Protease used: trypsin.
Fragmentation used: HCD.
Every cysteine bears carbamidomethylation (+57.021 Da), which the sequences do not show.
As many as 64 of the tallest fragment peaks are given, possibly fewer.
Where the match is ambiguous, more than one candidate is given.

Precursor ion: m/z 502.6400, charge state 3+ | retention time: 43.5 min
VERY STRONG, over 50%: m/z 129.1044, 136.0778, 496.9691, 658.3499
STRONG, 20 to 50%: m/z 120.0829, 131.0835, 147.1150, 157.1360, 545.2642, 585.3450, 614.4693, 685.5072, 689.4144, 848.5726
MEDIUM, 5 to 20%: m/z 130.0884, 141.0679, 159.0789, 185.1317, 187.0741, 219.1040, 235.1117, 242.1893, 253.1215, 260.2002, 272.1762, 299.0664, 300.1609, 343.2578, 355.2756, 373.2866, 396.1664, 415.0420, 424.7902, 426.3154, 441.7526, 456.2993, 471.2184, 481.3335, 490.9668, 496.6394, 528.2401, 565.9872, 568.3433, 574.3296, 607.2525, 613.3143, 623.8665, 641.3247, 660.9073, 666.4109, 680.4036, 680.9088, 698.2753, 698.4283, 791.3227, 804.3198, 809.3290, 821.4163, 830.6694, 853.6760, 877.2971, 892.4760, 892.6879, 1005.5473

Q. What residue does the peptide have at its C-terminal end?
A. It is lysine (K).

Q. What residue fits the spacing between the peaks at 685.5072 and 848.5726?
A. A difference of 163.0654 is observed; it matches tyrosine (Y), residue mass 163.0633.

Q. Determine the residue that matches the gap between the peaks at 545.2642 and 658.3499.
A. Gap 113.0857: leucine or isoleucine (L/I), residue mass 113.0841.

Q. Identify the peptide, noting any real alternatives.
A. KGTEELYAIKILK
Assignment confidence: 99%
Alternative assignments: n/a

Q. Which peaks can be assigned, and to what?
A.
ion	m/z
y1+	147.1150
y2+	260.2002
y3+	373.2866
y5+	614.4693
y6+	685.5072
y6++	343.2578
y7+	848.5726
y7++	424.7902
y8++	481.3335
y11++	660.9073
y12++	689.4144
b5+	545.2642
b6+	658.3499
b7+	821.4163
b9+	1005.5473
b11++	623.8665
b12++	680.4036
y1-H2O+	129.1044
y1-NH3+	130.0884
y2-H2O+	242.1893
y3-H2O+	355.2756
b5-NH3+	528.2401
b6-NH3+	641.3247
p-H2O+++	496.6394
p-NH3+++	496.9691
internal GT-CO	131.0835
internal GT-H2O	141.0679
internal AI-CO	157.1360
internal GT	159.0789
internal AI	185.1317
internal YA	235.1117
internal AIKI	426.3154
Y immonium	136.0778
b12++ isotope	680.9088

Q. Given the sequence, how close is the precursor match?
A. Calculated m/z 502.6361 implies an error of +7.8 ppm.

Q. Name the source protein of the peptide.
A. Protein kinase C alpha type (PRKCA, P17252), residues 359 to 371.

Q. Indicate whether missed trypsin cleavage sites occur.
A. After K1 and K10; 2 in total.